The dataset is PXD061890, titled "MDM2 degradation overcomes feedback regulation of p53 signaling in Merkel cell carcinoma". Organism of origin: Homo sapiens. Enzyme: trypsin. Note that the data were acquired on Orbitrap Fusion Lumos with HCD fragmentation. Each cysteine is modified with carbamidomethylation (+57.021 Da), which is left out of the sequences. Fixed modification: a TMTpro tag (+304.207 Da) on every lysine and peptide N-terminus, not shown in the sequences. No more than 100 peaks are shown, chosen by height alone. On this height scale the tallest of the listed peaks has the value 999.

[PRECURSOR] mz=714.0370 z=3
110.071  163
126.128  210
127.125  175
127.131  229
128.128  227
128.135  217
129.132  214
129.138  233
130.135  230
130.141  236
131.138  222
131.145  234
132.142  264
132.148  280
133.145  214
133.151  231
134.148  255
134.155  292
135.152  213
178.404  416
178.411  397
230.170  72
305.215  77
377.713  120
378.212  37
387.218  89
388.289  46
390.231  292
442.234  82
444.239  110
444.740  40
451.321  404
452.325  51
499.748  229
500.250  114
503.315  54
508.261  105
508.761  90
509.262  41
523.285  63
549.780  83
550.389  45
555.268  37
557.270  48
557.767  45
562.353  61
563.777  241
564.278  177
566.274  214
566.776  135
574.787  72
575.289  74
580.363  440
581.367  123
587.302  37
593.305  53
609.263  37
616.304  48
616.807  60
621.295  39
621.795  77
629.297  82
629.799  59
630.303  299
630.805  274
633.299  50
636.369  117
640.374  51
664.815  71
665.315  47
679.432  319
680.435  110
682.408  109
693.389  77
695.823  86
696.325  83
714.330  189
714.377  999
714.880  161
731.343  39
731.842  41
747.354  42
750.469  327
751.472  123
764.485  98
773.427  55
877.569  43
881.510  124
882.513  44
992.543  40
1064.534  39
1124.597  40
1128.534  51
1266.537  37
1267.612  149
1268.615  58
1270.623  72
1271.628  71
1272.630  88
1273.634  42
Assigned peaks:
| m/z | ion |
|---|---|
| 451.32 | y1 +K |
| 580.36 | y2 +E |
| 679.43 | y3 +V |
| 750.47 | y4 +A |
| 881.51 | y5 +M |
| 1124.60 | y7 +DQ |
| 523.29 | b1 +W(+31.99) |
| 636.37 | b2 +L |
| 773.43 | b3 +H |
| 387.22 | b3^2 |
| 444.24 | b4^2 +N |
| 566.27 | b6^2 +ED |
| 630.30 | b7^2 +Q |
| 695.82 | b8^2 +M |
| 731.34 | b9^2 +A |
| 562.35 | y2-H2O |
| 992.54 | y6-NH3 |
| 557.27 | b6-H2O^2 |
| 621.30 | b7-H2O^2 |
| 621.80 | b7-NH3^2 |
| 110.07 | immonium H |
| 305.22 | cleaved tag |
| 126.13 | tag reporter |
| 127.13 | tag reporter |
| 127.13 | tag reporter |
| 128.13 | tag reporter |
| 128.14 | tag reporter |
| 129.13 | tag reporter |
| 129.14 | tag reporter |
| 130.14 | tag reporter |
| 130.14 | tag reporter |
| 131.14 | tag reporter |
| 131.15 | tag reporter |
| 132.14 | tag reporter |
| 132.15 | tag reporter |
| 133.15 | tag reporter |
| 133.15 | tag reporter |
| 134.15 | tag reporter |
| 134.16 | tag reporter |
| 135.15 | tag reporter |
| 444.74 | b4^2+i |
| 452.33 | y1+i |
| 557.77 | b6-H2O^2+i |
| 566.78 | b6^2+i |
| 581.37 | y2+i |
| 630.81 | b7^2+i |
| 680.44 | y3+i |
| 696.33 | b8^2+i |
| 731.84 | b9^2+i |
| 751.47 | y4+i |
| 882.51 | y5+i |
Proposed sequence: W(+31.99)LHNEDQMAVEK
Probability correct: 90%
Modified residues: dioxidation on W1
Formula: C81[13C]14H148N20[15N]4O29S
Calculated monoisotopic mass: 2139.0916 Da
Mass error: -1.1 ppm
Cleavages seen: 11 of 11
Protein: Transaldolase (TALDO1, P37837)
Precursor neutral mass: 2139.089 Da
Residues whose order the peaks leave open: none